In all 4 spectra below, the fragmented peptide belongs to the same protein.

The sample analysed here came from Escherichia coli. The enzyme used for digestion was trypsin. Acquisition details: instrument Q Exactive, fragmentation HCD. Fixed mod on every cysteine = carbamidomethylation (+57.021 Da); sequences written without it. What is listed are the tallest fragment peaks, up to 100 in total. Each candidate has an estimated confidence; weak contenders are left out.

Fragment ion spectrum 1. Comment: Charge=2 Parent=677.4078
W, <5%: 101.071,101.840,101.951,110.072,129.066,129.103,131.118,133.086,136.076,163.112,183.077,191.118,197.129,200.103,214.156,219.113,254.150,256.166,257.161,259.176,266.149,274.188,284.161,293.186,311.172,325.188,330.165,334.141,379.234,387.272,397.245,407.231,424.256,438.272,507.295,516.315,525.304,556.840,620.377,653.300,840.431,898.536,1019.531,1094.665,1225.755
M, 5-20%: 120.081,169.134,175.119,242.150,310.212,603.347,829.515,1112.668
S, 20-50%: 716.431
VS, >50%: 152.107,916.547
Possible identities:
- GALK[Crotonyl]SILSELVR 99%
What each peak is:
101.07  a2
129.07  b2
175.12  y1
214.16  a3
242.15  b3
256.17  int K[Crotonyl]S-CO
257.16  y2-NH3
266.15  int K[Crotonyl]S-H2O
274.19  y2
284.16  int K[Crotonyl]S
310.21  int LK[Crotonyl]
330.17  int LSE
379.23  int LK[Crotonyl]S-H2O
387.27  y3
397.25  int LK[Crotonyl]S
438.27  b4
507.30  b5-H2O
516.32  y4
525.30  b5
556.84  y9++
603.35  y5
620.38  b6-H2O
716.43  y6
829.52  y7
898.54  y8-H2O
916.55  y8
1094.67  y9-H2O
1112.67  y9
1225.76  y10

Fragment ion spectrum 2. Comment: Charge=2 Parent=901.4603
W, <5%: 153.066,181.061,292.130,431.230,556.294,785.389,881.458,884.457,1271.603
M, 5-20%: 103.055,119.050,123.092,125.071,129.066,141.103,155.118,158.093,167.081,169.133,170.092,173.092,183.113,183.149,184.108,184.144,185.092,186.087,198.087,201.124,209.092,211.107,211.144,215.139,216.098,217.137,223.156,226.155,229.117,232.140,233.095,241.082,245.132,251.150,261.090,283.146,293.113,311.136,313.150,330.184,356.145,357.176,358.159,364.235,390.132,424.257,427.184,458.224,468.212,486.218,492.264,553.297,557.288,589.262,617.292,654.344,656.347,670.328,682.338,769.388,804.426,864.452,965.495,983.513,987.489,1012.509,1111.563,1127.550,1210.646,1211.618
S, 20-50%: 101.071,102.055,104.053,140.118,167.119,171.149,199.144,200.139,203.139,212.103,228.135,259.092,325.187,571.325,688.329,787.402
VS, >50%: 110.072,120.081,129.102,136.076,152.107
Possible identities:
- VVMTADAVK[Crotonyl]QVEEMLA 99%
What each peak is:
101.07  immonium Q
102.06  immonium E
104.05  immonium M
171.15  a2
199.14  b2
203.14  y2
330.18  b3
431.23  b4
492.26  b9++
556.29  b10++
617.29  b6
670.33  b7-H2O
688.33  b7
769.39  b8-H2O
787.40  b8
965.50  b9-H2O
983.51  b9
1111.56  b10
1210.65  b11

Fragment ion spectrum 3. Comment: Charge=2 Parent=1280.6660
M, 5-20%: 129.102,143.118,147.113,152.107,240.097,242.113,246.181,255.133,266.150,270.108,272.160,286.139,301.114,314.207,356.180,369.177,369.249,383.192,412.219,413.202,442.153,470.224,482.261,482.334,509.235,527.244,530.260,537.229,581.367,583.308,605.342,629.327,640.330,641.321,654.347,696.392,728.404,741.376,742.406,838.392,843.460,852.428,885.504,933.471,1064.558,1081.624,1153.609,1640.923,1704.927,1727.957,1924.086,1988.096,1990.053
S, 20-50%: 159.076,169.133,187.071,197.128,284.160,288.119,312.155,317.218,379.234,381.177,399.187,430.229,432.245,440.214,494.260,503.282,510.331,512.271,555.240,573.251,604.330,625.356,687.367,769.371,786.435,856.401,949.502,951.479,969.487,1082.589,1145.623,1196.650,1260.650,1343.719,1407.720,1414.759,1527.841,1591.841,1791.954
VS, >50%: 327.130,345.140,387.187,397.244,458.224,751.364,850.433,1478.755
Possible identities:
- DATGIDPVSLIAFDK[Crotonyl]VVM[Oxidation]TADAVK 99%
What each peak is:
129.10  y1-H2O
147.11  y1
159.08  a2
169.13  int PV-CO
187.07  b2
197.13  int PV
246.18  y2
266.15  int PVS-H2O
270.11  b3-H2O
272.16  int TGI
284.16  int PVS
286.14  int GID
288.12  b3
312.16  int DK[Crotonyl]
314.21  int SLI
317.22  y3
327.13  b4-H2O
345.14  b4
383.19  int GIDP
387.19  int TGID
397.24  int PVSL
399.19  int DPVS
430.23  a5
432.25  y4
440.21  b5-H2O
458.22  b5
503.28  y5
510.33  int PVSLI
530.26  int AFDK[Crotonyl]
555.24  b6-H2O
573.25  b6
581.37  int PVSLIA
604.33  y6
687.37  y7-CH4SO
741.38  a8
751.36  y7
769.37  b8
786.44  y8-CH4SO
838.39  b9-H2O
850.43  y8
856.40  b9
885.50  y9-CH4SO
949.50  y9
951.48  b10-H2O
969.49  b10
1064.56  b11-H2O
1081.62  y10-CH4SO
1145.62  y10
1153.61  b12
1196.65  y11-CH4SO
1260.65  y11
1343.72  y12-CH4SO
1407.72  y12
1414.76  y13-CH4SO
1478.76  y13
1527.84  y14-CH4SO
1591.84  y14
1640.92  y15-CH4SO
1704.93  y15
1727.96  y16-CH4SO
1791.95  y16
1924.09  y18-CH4SO

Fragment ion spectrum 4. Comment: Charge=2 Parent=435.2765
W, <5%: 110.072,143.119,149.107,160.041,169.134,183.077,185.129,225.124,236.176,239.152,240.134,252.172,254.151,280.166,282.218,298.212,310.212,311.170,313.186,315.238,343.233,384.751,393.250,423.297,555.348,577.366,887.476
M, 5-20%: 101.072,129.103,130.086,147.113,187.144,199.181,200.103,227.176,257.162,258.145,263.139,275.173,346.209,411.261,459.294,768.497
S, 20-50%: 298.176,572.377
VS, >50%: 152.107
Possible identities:
- TK[Crotonyl]LLAQK 99%
What each peak is:
101.07  immonium Q
129.10  y1-H2O
130.09  y1-NH3
147.11  y1
185.13  int LA
199.18  int LL-CO
200.10  int AQ
227.18  int LL
257.16  y2-H2O
258.15  y2-NH3
275.17  y2
280.17  b2-H2O
282.22  int K[Crotonyl]L-CO
298.18  b2
298.21  int LLA
310.21  int K[Crotonyl]L
313.19  int LAQ
346.21  y3
384.75  y6++
393.25  b3-H2O
411.26  b3
423.30  int K[Crotonyl]LL
459.29  y4
555.35  y5-NH3
572.38  y5
577.37  b5-H2O
768.50  y6

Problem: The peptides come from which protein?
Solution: Large ribosomal subunit protein uL4 (rplD, P60725).

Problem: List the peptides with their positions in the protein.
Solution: GALKSILSELVR (103-114), TKLLAQK (131-137), DATGIDPVSLIAFDKVVMTADAVK (171-194), VVMTADAVKQVEEMLA (186-201).

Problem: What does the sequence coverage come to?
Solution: That is 50 of 201 residues, so 25%.